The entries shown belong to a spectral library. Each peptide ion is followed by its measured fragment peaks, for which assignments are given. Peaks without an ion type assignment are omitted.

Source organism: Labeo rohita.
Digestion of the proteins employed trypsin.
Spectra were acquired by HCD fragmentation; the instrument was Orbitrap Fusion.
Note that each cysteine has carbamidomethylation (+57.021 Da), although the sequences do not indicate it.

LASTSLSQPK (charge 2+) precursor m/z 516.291
	129.101 = 113 <y1-H2O>
	131.080 = 32 <int AS-CO>
	147.112 = 51 <y1>
	157.132 = 803 <a2>
	159.075 = 50 <int AS>
	161.091 = 82 <int ST-CO>
	171.075 = 69 <int ST-H2O>
	173.127 = 45 <int SL-CO>
	185.127 = 652 <b2>
	189.085 = 81 <int ST>
	201.122 = 44 <int SL>
	226.152 = 59 <y2-H2O>
	244.164 = 412 <y2>
	254.147 = 47 <b3-H2O>
	272.159 = 89 <b3>
	354.210 = 50 <y3-H2O>
	355.196 = 120 <b4-H2O>
	372.217 = 69 <y3>
	389.201 = 38 <int STSL>
	415.221 = 47 <y8-H2O++>
	442.227 = 36 <b5-H2O>
	450.739 = 36 <y9-H2O++>
	459.252 = 218 <y4>
	507.280 = 31 <prec-H2O++>
	572.335 = 184 <y5>
	659.366 = 492 <y6>
	760.413 = 194 <y7>
	829.433 = 55 <y8-H2O>
	847.442 = 1000 <y8>
	900.473 = 62 <y9-H2O>
	918.477 = 376 <y9>
Probability correct: 99%

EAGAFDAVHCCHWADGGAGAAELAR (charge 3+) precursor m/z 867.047
	110.070 = 268 <immonium H>
	120.080 = 226 <immonium F>
	159.090 = 320 <immonium W>
	173.090 = 175 <a2>
	175.118 = 349 <y1>
	183.075 = 292 <b2-H2O>
	258.106 = 302 <b3>
	311.132 = 336 <b4-H2O>
	329.144 = 223 <b4>
	359.237 = 165 <y3>
	573.229 = 191 <b6-H2O>
	669.251 = 184 <b12-H2O++>
	678.265 = 213 <b12++>
	687.372 = 308 <y7>
	800.343 = 206 <y23+++>
	806.825 = 192 <b14++>
	815.423 = 241 <y9>
	851.360 = 281 <y16++>
	861.033 = 485 <prec-H2O+++>
	872.452 = 858 <y10>
	919.889 = 903 <y17++>
	969.427 = 302 <y18++>
	987.476 = 887 <y11>
	1004.939 = 310 <y19++>
	1058.510 = 1000 <y12>
	1062.452 = 515 <y20++>
	1135.985 = 579 <y21++>
	1200.021 = 321 <y23++>
	1244.594 = 403 <y13>
Probability correct: 99%

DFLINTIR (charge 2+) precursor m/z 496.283
	120.079 = 944 <immonium F>
	175.117 = 250 <y1>
	235.106 = 1000 <a2>
	263.100 = 454 <b2>
	271.173 = 78 <y2-NH3>
	288.203 = 65 <y2>
	341.216 = 236 <int LIN>
	376.182 = 75 <b3>
	486.266 = 55 <y4-NH3>
	503.290 = 485 <y4>
	616.372 = 676 <y5>
	729.456 = 649 <y6>
Probability correct: 99%

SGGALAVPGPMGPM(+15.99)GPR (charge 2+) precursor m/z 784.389
	143.117 = 41 <int AV-CO>
	155.081 = 38 <int PG>
	171.111 = 38 <int AV>
	175.117 = 27 <y1>
	185.127 = 28 <int AL>
	202.081 = 56 <b3>
	245.124 = 26 <a4>
	255.106 = 45 <b4-H2O>
	273.118 = 124 <b4>
	329.190 = 24 <y3>
	358.206 = 50 <a5>
	368.190 = 100 <b5-H2O>
	386.200 = 106 <b5>
	429.242 = 131 <a6>
	439.227 = 193 <b6-H2O>
	457.238 = 359 <b6>
	506.737 = 127 <y10++>
	528.312 = 86 <a7>
	538.294 = 74 <b7-H2O>
	556.303 = 106 <b7>
	630.302 = 26 <y6>
	948.465 = 708 <y10-CH4SO>
	1012.462 = 1000 <y10>
	1111.536 = 104 <y11>
	1118.576 = 34 <y12-CH4SO>
	1182.557 = 75 <y12>
Probability correct: 90%
Could also be: SGGALAVPGPM(+15.99)GPMGPR (confidence 10%)